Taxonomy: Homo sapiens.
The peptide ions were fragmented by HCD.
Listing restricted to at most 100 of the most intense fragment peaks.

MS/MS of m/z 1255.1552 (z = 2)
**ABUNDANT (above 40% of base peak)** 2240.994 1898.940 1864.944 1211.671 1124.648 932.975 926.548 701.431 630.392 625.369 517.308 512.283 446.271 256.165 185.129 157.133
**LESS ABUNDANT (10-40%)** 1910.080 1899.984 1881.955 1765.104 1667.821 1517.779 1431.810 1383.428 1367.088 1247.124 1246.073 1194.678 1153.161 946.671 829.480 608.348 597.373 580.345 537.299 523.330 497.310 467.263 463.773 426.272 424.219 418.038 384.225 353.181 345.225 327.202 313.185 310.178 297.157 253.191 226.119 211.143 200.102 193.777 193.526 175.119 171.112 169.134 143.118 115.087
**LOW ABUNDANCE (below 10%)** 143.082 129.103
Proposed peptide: LAAQGLPVSC(cam)TAESPTPQALATGIR (very strong, 99%)
Mods: carbamidomethylation on C10
Elemental formula: C107H181N31O36S
Backbone bonds with an ion: 13 of 24
Protein: Uroporphyrinogen-III synthase (Mgu, P10746)
Residues: 232-256
Taxon: Homo sapiens
Order not fixed by the main ion series: L1-A2, G5-E13, P15-T16, G23-I24
Peak identities:
- y1 +R, 175.119
- y3 +GI, 345.225
- y4 +T, 446.271
- y5 +A, 517.308
- y6 +L, 630.392
- y7 +A, 701.431
- y8 +Q, 829.480
- y9 +P, 926.548
- y11 +PT, 1124.648
- y12 +S, 1211.671
- b2 +LA, 185.129
- b3 +A, 256.165
- b4 +Q, 384.225
- b5-NH3, 424.219
- b6-NH3, 537.299
- a2, 157.133
- internal AA-CO, 115.087
- internal AA, 143.082
- internal GL-CO, 143.118
- internal GL, 171.112
- internal AQ, 200.102
- internal LP, 211.143
- internal PQ, 226.119
- internal PQA, 297.157
- internal QAL, 313.185